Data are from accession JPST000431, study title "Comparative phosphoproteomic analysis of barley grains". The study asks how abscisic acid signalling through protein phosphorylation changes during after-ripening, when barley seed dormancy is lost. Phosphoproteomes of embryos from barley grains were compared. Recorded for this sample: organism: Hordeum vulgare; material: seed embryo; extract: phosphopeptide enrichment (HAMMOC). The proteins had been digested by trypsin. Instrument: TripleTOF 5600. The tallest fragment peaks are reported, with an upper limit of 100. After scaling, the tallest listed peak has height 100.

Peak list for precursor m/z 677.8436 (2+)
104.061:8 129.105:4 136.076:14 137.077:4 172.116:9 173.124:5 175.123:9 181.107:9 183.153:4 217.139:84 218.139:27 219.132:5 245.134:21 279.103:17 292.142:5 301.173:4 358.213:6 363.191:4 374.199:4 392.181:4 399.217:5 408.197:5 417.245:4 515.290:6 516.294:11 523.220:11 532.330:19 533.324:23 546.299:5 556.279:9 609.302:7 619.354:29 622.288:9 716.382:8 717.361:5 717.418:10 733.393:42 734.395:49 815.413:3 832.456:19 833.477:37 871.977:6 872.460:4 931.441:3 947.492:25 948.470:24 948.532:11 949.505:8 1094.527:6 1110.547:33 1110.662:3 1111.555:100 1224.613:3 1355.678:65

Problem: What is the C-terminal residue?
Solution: That is arginine (R).

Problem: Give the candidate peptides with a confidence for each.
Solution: {"MIYDVNSPLFR": "confident, 99%"}

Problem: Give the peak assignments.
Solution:
532.330 y4
619.354 y5 +S
733.393 y6 +N
832.456 y7 +V
947.492 y8 +D
1110.547 y9 +Y
245.134 b2 +MI
408.197 b3 +Y
523.220 b4 +D
622.288 b5 +V
515.290 y4-NH3
301.173 y5-H2O²⁺
716.382 y6-NH3
217.139 a2
358.213 internal-PLF
392.181 internal-IYD
136.076 imm(Y)